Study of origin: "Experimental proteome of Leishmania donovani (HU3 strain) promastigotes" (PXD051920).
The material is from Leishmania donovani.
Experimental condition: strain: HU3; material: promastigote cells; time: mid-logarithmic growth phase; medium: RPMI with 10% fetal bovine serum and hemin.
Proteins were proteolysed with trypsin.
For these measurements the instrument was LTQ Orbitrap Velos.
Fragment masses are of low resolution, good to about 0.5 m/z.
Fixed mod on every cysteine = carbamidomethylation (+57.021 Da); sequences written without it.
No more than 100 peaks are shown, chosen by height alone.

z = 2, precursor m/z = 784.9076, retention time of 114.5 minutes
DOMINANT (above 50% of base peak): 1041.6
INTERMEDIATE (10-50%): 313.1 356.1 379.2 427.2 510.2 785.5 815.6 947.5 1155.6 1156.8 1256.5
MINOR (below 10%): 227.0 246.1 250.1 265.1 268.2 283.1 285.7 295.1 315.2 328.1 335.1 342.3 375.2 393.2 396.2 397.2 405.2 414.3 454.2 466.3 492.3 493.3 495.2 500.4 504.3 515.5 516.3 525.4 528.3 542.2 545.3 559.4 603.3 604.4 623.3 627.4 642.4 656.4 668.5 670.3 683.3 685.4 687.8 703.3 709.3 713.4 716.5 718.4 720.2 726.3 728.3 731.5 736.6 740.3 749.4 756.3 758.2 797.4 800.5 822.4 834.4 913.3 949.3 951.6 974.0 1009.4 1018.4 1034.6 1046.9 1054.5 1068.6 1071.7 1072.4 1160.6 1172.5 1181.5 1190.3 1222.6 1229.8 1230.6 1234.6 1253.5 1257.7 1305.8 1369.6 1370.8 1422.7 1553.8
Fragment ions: 1041.6 (y9), 1256.5 (y11), 1155.6 (y10), 815.6 (y7), 510.2 (b5-H2O), 1156.8 (y10 iso1), 313.1 (b3), 627.4 (y5), 728.3 (y6), 1257.7 (y11 iso1), 295.1 (b3-H2O), 397.2 (b4-NH3), 1305.8 (b12-H2O), 528.3 (b5), 1369.6 (y12), 1234.6 (b11-H2O), 414.3 (b4), 500.4 (a5), 1072.4 (b10-NH3), 396.2 (b4-H2O), 246.1 (y2), 797.4 (y7-H2O)
Best match: QAITNPQ[Deamidated]STFYAVK
Confidence in the match: very strong
Mass error: +7.9 ppm
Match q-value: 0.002
Observed mass: 1567.801 Da